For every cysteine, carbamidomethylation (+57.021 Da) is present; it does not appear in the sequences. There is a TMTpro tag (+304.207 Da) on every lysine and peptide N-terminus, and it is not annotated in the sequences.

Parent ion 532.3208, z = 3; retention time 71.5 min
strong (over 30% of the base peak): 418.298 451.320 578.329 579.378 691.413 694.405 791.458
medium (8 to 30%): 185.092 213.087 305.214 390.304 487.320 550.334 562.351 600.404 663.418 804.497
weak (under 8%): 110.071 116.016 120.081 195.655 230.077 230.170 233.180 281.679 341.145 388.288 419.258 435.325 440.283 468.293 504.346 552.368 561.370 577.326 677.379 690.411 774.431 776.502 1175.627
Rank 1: ICLLPDQK
Estimated confidence: secure
PTMs: only the fixed ones
Error: -0.2 ppm
Intensity explained: 83%
Source protein: Synaptotagmin-17 (Syt17, Q62807)
Residues: 233-240
Taxon: Rattus norvegicus
Precursor neutral mass: 1593.941 Da
Identified fragments: b2 = 578.329 | b3 = 691.413 | y4 = 791.458 | b1 = 418.298 | y3 = 694.405 | y1 = 451.320 | y2 = 579.378 | a3 = 663.418 | b4 = 804.497 | y2-NH3 = 562.351 | whole tag = 305.214 | PD internal = 213.087 | a2 = 550.334 | PD-CO internal = 185.092 | a1 = 390.304 | a4 = 776.502 | y4-NH3 = 774.431 | PDQ internal = 341.145 | y3-NH3 = 677.379 | y2-NH3++ = 281.679 | y2-H2O = 561.370

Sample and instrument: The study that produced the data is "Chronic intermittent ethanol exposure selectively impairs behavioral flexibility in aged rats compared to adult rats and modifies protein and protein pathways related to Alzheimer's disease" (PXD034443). Sample: Rattus norvegicus. Proteolytic enzyme: trypsin. The instrument in this experiment was Q Exactive HF.